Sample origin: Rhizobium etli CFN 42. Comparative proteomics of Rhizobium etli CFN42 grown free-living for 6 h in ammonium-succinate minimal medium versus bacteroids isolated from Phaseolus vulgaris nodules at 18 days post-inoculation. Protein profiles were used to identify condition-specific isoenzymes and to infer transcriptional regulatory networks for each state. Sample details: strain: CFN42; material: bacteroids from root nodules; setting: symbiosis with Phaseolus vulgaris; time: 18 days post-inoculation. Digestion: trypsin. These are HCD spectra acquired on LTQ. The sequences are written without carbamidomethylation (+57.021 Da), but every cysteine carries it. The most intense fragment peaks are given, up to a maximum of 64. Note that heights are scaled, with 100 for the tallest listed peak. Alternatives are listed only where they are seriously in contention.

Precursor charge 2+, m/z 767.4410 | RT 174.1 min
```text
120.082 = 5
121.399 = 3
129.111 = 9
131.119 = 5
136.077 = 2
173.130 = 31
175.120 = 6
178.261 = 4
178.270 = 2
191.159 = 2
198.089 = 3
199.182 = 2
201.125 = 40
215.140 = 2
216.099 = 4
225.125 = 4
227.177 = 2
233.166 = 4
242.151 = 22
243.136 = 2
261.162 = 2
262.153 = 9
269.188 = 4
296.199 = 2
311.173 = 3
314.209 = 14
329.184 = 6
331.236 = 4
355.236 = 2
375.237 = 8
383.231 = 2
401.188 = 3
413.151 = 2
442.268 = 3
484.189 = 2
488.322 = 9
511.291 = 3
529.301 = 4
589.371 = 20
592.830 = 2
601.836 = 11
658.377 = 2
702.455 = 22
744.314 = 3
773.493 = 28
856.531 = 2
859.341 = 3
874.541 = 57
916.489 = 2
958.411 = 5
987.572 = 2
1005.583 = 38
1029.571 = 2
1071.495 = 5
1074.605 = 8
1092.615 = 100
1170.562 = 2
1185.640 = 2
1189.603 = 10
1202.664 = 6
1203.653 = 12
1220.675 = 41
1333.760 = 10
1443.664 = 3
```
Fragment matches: 173.130 a2, 175.120 y1, 198.089 internal-QS-H2O, 199.182 internal-LL-CO, 201.125 b2, 215.140 internal-LT, 216.099 internal-QS, 227.177 internal-LL, 242.151 internal-LQ, 262.153 y2, 296.199 b3-H2O, 311.173 internal-LQS-H2O, 314.209 b3, 329.184 internal-LQS, 355.236 internal-LLQ, 375.237 y3, 442.268 b4, 488.322 y4, 511.291 b5-H2O, 529.301 b5, 589.371 y5, 601.836 y11-H2O 2+, 658.377 y12-H2O 2+, 702.455 y6, 773.493 y7, 856.531 y8-H2O, 874.541 y8, 987.572 y9-H2O, 1005.583 y9, 1074.605 y10-H2O, 1092.615 y10, 1202.664 y11-H2O, 1203.653 y11-NH3, 1220.675 y11, 1333.760 y12
Sequences that fit: {"SLLQSMTALTLLSR": "confident, 99%"}
PTMs: none
Elemental formula: C66H120N18O21S
Calculated monoisotopic mass: 1532.8596 Da
Intensity explained: 84%
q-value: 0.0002
Protein: Universal stress protein (RHE_CH01755, Q2K9D6)
Position in protein: 265-278
Species: Rhizobium etli
Order taken from the database: S1-L2